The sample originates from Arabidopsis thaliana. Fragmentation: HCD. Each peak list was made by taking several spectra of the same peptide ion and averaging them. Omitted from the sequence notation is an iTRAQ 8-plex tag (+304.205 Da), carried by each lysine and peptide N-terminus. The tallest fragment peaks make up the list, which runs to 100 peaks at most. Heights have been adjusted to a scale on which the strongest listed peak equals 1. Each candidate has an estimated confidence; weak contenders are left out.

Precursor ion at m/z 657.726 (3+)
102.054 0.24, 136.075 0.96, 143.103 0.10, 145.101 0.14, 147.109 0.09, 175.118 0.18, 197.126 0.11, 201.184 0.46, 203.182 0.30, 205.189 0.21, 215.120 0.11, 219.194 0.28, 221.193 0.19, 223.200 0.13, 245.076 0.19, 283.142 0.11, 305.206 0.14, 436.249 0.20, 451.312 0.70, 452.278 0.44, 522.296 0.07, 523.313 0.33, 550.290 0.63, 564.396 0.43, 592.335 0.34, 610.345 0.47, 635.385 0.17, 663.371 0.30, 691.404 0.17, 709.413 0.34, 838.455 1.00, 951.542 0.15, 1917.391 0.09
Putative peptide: FASVEIVDEIIK (near certain, 99%)
PTMs: only the fixed ones
Elemental formula: C77[13C]14H151N19[15N]2O26
Calculated mass: 1970.1550 Da
Matched intensity: 51%
Backbone bonds with an ion: 8 of 11
Peak annotations:
ion	m/z
b5	838.455
y1	451.312
b3	610.345
b1	452.278
y2	564.396
b3-H2O	592.335
b4	709.413
b2	523.313
E immonium	102.054
internal-DE	245.076
b4-H2O	691.404
b6	951.542
whole tag	305.206